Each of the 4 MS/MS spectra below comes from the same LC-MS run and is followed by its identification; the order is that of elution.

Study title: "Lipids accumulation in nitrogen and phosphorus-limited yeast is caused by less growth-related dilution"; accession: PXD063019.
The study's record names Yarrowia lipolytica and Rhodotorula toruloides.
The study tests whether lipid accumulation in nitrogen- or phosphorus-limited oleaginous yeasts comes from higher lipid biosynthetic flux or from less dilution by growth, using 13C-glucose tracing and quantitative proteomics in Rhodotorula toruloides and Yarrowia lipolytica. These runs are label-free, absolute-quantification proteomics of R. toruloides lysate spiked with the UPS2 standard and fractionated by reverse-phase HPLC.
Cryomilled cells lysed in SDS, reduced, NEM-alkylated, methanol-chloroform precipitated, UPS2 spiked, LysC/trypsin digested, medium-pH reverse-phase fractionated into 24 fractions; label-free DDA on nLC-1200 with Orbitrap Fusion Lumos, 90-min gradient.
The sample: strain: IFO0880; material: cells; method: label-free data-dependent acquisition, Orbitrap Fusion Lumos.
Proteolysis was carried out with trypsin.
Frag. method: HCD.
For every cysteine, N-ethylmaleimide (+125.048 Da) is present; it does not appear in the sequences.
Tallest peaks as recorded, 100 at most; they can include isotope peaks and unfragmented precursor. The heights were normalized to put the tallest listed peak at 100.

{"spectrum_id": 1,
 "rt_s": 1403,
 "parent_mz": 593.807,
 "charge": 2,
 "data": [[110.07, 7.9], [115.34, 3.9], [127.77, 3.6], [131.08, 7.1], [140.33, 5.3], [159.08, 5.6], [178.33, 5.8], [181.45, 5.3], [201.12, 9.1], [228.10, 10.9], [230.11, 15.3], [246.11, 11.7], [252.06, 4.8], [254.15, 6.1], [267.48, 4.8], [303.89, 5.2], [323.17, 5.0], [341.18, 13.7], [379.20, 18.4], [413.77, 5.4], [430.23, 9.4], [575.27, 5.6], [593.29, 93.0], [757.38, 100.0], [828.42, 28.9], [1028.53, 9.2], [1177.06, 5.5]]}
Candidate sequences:
- SASLAPQDAQAK | 0.90
Modified residues: none
Molecular formula: C49H83N15O19
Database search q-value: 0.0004
What each peak is:
y7: 757.38
y7 2+: 379.20
y8: 828.42
y10: 1028.53
b2: 159.08
b3: 246.11
b5: 430.23
y2-NH3: 201.12
b3-H2O: 228.10
b4-H2O: 341.18
a2: 131.08

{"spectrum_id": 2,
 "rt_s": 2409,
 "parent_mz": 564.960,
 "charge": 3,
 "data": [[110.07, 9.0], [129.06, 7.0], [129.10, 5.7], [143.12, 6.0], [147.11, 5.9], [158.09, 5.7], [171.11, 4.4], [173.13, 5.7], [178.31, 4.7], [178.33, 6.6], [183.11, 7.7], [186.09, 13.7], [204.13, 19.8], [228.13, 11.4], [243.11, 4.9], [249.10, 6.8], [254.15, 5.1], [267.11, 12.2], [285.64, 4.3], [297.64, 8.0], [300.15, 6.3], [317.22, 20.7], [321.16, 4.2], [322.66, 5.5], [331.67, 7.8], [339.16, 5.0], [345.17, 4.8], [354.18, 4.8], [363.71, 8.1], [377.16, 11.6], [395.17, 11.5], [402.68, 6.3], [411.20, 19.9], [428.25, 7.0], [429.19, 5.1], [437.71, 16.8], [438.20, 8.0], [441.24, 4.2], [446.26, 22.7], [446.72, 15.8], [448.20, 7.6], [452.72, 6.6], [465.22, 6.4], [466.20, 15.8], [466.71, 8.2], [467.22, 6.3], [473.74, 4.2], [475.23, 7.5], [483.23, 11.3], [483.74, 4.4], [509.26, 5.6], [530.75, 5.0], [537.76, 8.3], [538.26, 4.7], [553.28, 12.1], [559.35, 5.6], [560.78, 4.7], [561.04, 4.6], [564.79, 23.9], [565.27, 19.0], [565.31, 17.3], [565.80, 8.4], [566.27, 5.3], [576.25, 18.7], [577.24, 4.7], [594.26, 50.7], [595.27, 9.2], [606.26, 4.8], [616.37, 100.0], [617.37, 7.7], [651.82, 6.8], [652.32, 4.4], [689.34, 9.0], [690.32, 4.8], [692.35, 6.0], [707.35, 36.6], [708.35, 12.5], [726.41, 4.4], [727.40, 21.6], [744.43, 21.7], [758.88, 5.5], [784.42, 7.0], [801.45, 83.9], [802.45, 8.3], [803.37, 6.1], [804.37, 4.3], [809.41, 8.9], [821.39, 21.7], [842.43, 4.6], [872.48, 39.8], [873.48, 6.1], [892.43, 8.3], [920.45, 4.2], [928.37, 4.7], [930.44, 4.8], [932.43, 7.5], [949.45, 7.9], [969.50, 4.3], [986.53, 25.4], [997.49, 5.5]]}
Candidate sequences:
- EHQAQLNAGQGIELGK | 0.99
Modified residues: none
Molecular formula: C71H117N23O25
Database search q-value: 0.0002
What each peak is:
y1: 147.11
y2: 204.13
y3: 317.22
y4: 446.26
y5: 559.35
y6: 616.37
y7: 744.43
y8: 801.45
y9: 872.48
y10: 986.53
b2: 267.11
b3: 395.17
b4: 466.20
b5: 594.26
b5 2+: 297.64
b6: 707.35
b6 2+: 354.18
b7: 821.39
b7 2+: 411.20
b8: 892.43
b8 2+: 446.72
b9: 949.45
b9 2+: 475.23
y1-H2O: 129.10
y4-H2O: 428.25
y7-H2O: 726.41
y7-NH3: 727.40
y7-H2O 2+: 363.71
y8-NH3: 784.42
y10-NH3: 969.50
b2-H2O: 249.10
b3-H2O: 377.16
b4-H2O: 448.20
b5-H2O: 576.25
b5-NH3: 577.24
b6-H2O: 689.34
b6-NH3: 690.32
b6-H2O 2+: 345.17
b7-H2O: 803.37
b7-NH3: 804.37
b7-NH3 2+: 402.68
b8-H2O 2+: 437.71
b8-NH3 2+: 438.20
b9-NH3: 932.43
b9-NH3 2+: 466.71
b10-NH3 2+: 530.75
a5: 566.27
int AG: 129.06
int GI-CO: 143.12
int NA-CO: 158.09
int GI: 171.11
int NA: 186.09
int LN: 228.13
int NAG: 243.11
int GIE: 300.15
int HQAQ: 465.22
imm H: 110.07
b9-NH3 2+ iso1: 467.22
y6 iso1: 617.37
b6 iso1: 708.35
y8 iso1: 802.45

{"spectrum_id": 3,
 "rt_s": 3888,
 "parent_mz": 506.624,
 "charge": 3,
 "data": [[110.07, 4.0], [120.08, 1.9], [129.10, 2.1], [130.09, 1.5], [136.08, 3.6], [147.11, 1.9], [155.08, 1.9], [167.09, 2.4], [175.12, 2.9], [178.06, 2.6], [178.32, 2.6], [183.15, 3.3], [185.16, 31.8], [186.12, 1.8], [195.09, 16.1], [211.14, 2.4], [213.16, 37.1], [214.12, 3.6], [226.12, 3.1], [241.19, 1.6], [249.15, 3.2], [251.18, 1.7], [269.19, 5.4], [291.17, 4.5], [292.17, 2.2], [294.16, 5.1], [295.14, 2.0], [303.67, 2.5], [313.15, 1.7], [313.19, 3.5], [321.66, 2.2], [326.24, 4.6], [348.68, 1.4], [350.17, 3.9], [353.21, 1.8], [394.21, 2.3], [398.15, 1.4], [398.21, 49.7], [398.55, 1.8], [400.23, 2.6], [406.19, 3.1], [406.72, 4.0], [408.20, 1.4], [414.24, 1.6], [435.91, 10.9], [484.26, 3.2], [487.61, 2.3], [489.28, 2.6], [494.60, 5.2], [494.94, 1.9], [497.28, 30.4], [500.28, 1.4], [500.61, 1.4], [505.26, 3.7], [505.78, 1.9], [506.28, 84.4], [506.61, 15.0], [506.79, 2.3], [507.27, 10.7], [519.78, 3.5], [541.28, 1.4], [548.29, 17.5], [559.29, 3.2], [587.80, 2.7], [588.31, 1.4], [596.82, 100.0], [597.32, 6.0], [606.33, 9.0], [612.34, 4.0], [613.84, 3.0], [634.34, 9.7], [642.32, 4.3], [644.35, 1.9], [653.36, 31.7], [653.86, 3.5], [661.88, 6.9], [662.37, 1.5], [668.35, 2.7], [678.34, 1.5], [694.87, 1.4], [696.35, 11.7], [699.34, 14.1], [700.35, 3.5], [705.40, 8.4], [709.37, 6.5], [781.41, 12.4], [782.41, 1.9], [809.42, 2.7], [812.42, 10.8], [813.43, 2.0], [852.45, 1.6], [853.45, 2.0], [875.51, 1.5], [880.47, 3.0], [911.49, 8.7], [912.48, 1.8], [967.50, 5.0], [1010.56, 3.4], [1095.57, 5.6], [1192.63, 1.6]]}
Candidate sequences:
- LVLPGASVFHPPQR | 0.99
Modified residues: none
Molecular formula: C71H112N20O17
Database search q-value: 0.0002
What each peak is:
y1: 175.12
y3: 400.23
y4: 497.28
y4 2+: 249.15
y5: 634.34
y6: 781.41
y7: 880.47
y8: 967.50
y8 2+: 484.26
y9 2+: 519.78
y10: 1095.57
y10 2+: 548.29
y11: 1192.63
y11 2+: 596.82
y11 3+: 398.21
y12 2+: 653.36
y12 3+: 435.91
b2: 213.16
b3: 326.24
y11-H2O 2+: 587.80
y12-H2O 2+: 644.35
a2: 185.16
int PG: 155.08
int LP-CO: 183.15
int LP: 211.14
int PQ: 226.12
int PGAS: 313.15
int PGASVF: 559.29
imm H: 110.07
imm F: 120.08
y11 3+ iso1: 398.55
y11-H2O 2+ iso1: 588.31
y11 2+ iso1: 597.32
y12 2+ iso1: 653.86
y6 iso1: 782.41
Probable co-eluting peptide: GHVNVVVIGHVDSGK (3+, m/z 506.28): y1 147.11, b2 195.09, y3 291.17, b3 294.16, y4 406.19, b4 408.20, y5 505.26, b5 507.27, b6 606.33, y6 642.32, y7 699.34, b7 705.40, y8 812.42, b9 875.51, y9 911.49, y10 1010.56

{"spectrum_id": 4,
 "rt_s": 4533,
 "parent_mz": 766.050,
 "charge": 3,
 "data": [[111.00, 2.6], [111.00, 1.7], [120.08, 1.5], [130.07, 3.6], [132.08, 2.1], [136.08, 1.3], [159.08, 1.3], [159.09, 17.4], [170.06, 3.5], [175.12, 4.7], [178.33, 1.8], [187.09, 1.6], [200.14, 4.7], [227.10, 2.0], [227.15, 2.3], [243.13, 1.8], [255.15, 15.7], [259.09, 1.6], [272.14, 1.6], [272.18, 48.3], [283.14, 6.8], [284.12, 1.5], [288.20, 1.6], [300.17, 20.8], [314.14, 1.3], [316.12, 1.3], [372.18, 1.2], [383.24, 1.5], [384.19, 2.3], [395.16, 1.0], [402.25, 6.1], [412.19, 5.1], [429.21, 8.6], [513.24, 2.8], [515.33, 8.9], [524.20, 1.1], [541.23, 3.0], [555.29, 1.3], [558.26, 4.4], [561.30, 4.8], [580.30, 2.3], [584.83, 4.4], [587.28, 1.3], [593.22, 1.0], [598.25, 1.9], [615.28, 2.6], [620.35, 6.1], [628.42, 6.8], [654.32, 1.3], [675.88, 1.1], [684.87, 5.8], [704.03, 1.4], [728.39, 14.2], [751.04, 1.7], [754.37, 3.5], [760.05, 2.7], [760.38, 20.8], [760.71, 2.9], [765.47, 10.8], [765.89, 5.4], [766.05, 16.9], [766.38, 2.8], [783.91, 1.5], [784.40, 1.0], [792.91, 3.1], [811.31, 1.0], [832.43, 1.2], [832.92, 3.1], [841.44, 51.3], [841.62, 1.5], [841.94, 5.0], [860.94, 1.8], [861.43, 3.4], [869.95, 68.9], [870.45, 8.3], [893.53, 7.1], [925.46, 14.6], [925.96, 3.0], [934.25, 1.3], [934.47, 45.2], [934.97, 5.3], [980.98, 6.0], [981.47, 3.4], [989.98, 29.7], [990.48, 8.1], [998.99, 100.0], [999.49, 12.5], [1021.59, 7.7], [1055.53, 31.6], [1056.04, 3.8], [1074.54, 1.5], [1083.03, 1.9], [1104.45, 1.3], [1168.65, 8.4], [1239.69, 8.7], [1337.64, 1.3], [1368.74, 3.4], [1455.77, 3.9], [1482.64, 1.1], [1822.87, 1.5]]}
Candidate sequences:
- WLEEGPESEAFQQHLLNIR | 0.99
Modified residues: none
Molecular formula: C103H154N28O32
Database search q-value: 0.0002
What each peak is:
y1: 175.12
y2: 288.20
y3: 402.25
y4: 515.33
y5: 628.42
y6 2+: 383.24
y7: 893.53
y8: 1021.59
y9: 1168.65
y9 2+: 584.83
y10: 1239.69
y10 2+: 620.35
y11: 1368.74
y11 2+: 684.87
y12: 1455.77
y12 2+: 728.39
y13 2+: 792.91
y14 2+: 841.44
y15 2+: 869.95
y16 2+: 934.47
y17 2+: 998.99
y18 2+: 1055.53
y18 3+: 704.03
b2: 300.17
b3: 429.21
b4: 558.26
b5: 615.28
y13-H2O 2+: 783.91
y13-NH3 2+: 784.40
y14-H2O 2+: 832.43
y14-NH3 2+: 832.92
y15-H2O 2+: 860.94
y15-NH3 2+: 861.43
y16-H2O 2+: 925.46
y17-H2O 2+: 989.98
a2: 272.18
precursor-H2O 3+: 760.05
precursor-NH3 3+: 760.38
precursor 3+: 766.05
int PE: 227.10
int LE: 243.13
int EE: 259.09
int EGP: 284.12
int PES: 314.14
int EEG: 316.12
int LEE: 372.18
imm F: 120.08
imm W: 159.09
precursor-NH3 3+ iso1: 760.71
y14 2+ iso1: 841.94
y15 2+ iso1: 870.45
y16 2+ iso1: 934.97
y17-H2O 2+ iso1: 990.48
y17 2+ iso1: 999.49
y18 2+ iso1: 1056.04